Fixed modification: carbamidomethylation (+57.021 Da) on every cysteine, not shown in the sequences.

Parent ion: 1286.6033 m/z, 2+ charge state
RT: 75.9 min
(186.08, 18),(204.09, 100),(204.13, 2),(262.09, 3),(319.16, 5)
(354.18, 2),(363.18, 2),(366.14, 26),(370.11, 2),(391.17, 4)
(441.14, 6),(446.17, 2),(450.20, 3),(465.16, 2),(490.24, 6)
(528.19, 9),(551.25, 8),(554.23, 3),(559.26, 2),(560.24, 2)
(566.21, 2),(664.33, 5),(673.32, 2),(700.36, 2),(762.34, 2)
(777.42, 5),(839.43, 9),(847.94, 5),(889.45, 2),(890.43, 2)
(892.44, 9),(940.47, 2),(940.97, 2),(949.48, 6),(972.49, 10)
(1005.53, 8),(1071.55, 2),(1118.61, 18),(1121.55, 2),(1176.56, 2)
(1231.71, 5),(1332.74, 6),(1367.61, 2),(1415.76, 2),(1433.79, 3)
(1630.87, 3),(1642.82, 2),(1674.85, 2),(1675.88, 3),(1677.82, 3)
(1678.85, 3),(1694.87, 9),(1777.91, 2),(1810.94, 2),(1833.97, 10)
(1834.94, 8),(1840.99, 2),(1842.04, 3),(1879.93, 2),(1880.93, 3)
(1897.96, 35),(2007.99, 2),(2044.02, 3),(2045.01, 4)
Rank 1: M(+15.99)N(+876.32)TTILLDIITMGDK as its M+1 isotope
P(correct): 90%
PTMs: oxidation on M1 and an N-glycan of composition HexNAc2Hex2Fuc1 on N2; Calculated monoisotopic mass: 2570.1853 Da; Order not shown by the fragments: M1-N2, G13-K15
Assigned peaks:
m/z 186.08: ox HexNAc-H2O
m/z 204.09: ox HexNAc
m/z 262.09: b2
m/z 319.16: y3
m/z 366.14: ox HexHexNAc
m/z 446.17: b4-H2O
m/z 450.20: y4
m/z 528.19: ox Hex2HexNAc
m/z 551.25: y5
m/z 559.26: b5-H2O
m/z 560.24: b5-NH3
m/z 664.33: y6
m/z 673.32: b6-NH3
m/z 777.42: y7
m/z 847.94: Y0(2+)
m/z 892.44: y8
m/z 949.48: Y1(2+)
m/z 1005.53: y9
m/z 1118.61: y10
m/z 1231.71: y11
m/z 1332.74: y12
m/z 1433.79: y13
m/z 1694.87: Y0
m/z 1897.96: Y1
m/z 2044.02: Y1+Fuc
m/z 2045.01: Y1+Fuc isotope

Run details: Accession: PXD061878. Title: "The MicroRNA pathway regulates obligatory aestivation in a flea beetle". organism=Psylliodes chrysocephalus. Experimental condition: material: whole body, adult females (pool of 4). The protease here was trypsin. The peptide ions were fragmented by HCD; the mass spectrometer was Q Exactive.